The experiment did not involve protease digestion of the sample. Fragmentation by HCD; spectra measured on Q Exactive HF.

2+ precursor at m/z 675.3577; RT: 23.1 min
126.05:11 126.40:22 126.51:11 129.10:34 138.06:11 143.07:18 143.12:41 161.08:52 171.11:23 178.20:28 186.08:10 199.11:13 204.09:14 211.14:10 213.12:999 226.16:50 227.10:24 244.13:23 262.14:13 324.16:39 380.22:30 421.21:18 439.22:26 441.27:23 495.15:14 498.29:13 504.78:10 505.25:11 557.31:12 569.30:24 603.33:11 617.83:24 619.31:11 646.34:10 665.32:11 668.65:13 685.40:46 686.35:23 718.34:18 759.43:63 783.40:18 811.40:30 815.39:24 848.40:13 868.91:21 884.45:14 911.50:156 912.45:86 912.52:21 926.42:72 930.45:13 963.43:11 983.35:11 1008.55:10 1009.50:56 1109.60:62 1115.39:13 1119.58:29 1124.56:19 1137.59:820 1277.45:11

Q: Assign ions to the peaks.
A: 213.12 = y2 +PP, 439.22 = y4 +PE, 665.32 = y6 +PE, 930.45 = y9 +PPA, 1124.56 = y11 +PP, 226.16 = b2 +KP, 685.40 = b7, 911.50 = b9 +PE, 1008.55 = b10 +P, 504.78 = b10^2+, 1137.59 = b11 +E, 569.30 = b11^2+, 617.83 = b12^2+ +P, 324.16 = y3-H2O, 421.21 = y4-H2O, 718.34 = y7-H2O, 815.39 = y8-H2O, 912.45 = y9-H2O, 1009.50 = y10-H2O, 1119.58 = b11-H2O, 1109.60 = a11, 199.11 = internal PE-CO, 227.10 = internal PE, 557.31 = internal PPPPPA

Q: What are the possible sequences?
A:
* KPPPPPAPEPEPP 99%

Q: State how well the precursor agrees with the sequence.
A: Using the theoretical m/z of 675.3586, one obtains an error of -1.4 ppm.